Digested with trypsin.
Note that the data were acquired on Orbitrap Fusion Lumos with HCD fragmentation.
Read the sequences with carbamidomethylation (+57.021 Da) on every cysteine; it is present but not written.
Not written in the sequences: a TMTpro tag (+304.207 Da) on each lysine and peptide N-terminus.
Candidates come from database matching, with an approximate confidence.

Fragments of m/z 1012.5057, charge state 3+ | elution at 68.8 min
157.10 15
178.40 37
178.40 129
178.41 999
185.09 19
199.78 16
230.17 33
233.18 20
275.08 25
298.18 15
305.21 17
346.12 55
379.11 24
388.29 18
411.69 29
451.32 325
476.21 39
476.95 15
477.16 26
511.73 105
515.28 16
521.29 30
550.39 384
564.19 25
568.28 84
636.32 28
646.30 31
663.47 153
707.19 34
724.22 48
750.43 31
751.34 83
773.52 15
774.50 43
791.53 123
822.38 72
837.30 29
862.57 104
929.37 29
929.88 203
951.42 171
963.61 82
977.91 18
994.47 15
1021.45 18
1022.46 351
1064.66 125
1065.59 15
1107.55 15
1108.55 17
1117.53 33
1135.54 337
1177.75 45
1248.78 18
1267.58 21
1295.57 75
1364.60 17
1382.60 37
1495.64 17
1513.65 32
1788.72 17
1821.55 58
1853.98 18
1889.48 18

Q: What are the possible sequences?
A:
* TDDDAEAICSMCNALTTAQIVK (confident)

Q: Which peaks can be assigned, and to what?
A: 550.39 [y2], 1022.46 [b7], 1135.54 [b8], 451.32 [y1], 951.42 [b6], 663.47 [y3], 1064.66 [y7], 791.53 [y4], 862.57 [y5], 751.34 [b4], 963.61 [y6], 1295.57 [b9], 822.38 [b5], 346.12 [int(CNA)], 1177.75 [y8], 774.50 [y4-NH3], 1382.60 [b10], 1117.53 [b8-H2O], 1513.65 [b11], 521.29 [b2], 636.32 [b3], 477.16 [int(MCNA)], 275.08 [int(CN)], 379.11 [int(CSM)], 1267.58 [a9], 1248.78 [y9], 1495.64 [b11-H2O], 1108.55 [a8 isotope], 305.21 [intact tag], 1364.60 [b10-H2O], 1107.55 [a8], 994.47 [a7], 773.52 [y4-H2O]

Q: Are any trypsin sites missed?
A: No missed cleavages.

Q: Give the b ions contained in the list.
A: b2, b3, b4, b5, b6, b7, b8, b9, b10 and b11.

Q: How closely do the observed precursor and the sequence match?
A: Calc. m/z 1012.5042, error +1.5 ppm.

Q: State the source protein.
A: Unconventional myosin-Va (MYO5A, Q9Y4I1), residues 1760 to 1781.